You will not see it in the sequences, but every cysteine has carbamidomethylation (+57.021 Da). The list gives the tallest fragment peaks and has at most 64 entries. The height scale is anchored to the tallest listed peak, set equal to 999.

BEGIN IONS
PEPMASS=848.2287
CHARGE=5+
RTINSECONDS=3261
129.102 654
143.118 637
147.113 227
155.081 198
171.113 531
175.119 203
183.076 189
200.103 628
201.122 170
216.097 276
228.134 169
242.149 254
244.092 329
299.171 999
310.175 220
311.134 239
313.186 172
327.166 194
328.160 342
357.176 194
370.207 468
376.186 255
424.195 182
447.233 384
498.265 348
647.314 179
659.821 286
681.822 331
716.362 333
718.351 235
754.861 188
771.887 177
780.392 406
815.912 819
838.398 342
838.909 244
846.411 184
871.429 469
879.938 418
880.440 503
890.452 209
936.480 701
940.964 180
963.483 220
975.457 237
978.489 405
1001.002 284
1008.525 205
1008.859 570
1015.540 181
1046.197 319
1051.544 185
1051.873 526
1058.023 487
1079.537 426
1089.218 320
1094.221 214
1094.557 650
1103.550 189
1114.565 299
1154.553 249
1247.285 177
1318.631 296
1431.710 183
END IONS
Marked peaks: [(147.113, "y1 +K"), (310.175, "y2 +Y"), (447.233, "y3 +H"), (647.314, "y5 +AE"), (718.351, "y6 +A"), (846.411, "y7 +Q"), (975.457, "y8 +E"), (1103.550, "y9 +K"), (1318.631, "y11 +SQ"), (659.821, "y11 2+"), (1431.710, "y12 +L"), (716.362, "y12 2+"), (780.392, "y13 2+ +Q"), (815.912, "y14 2+ +A"), (879.938, "y15 2+ +Q"), (936.480, "y16 2+ +L"), (1001.002, "y17 2+ +E"), (1058.023, "y18 2+ +N"), (1114.565, "y19 2+ +L"), (1008.525, "y26 3+"), (1051.544, "y27 3+ +E"), (1094.221, "y28 3+ +Q"), (171.113, "b2 +AV"), (299.171, "b3 +Q"), (370.207, "b4 +A"), (498.265, "b5 +Q"), (940.964, "b18 2+"), (129.102, "y1-H2O"), (771.887, "y13-NH3 2+"), (871.429, "y15-NH3 2+"), (143.118, "a2"), (200.103, "QA internal"), (201.122, "LS internal"), (216.097, "SQ internal"), (228.134, "VQ internal"), (242.149, "LQ internal"), (244.092, "NE internal"), (313.186, "LQA internal"), (328.160, "QAQ internal"), (357.176, "LNE internal"), (880.440, "y15 2+ 13C"), (1008.859, "y26 3+ 13C"), (1051.873, "y27 3+ 13C"), (1094.557, "y28 3+ 13C")]
Match: AVQAQGGESQQEAQRLQAQLNELQAQLSQKEQAAEHYK as its M+1 isotope (highly likely)
Elemental formula: C177H287N57O64
Intensity explained: 76%
Backbone bonds with an ion: 25 of 37
Protein match: Nuclear mitotic apparatus protein 1 (NUMA1, Q14980)
Protein positions: 1574-1611
Residues whose order the peaks leave open: A1-V2, G6-Q10, A13-A18, S28-Q29, A34-E35

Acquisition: The material is from Homo sapiens. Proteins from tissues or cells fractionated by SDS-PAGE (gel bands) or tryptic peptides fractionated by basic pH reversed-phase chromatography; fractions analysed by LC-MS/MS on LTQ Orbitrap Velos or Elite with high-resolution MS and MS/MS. Conditions of this sample: clinical group: histologically normal; time: fetal; material: heart; extract: basic reversed-phase peptide fractionation; method: basic reversed-phase fractionation, LTQ Orbitrap Elite; fraction: 07. Enzymatic digestion was performed using trypsin. Acquired with HCD fragmentation.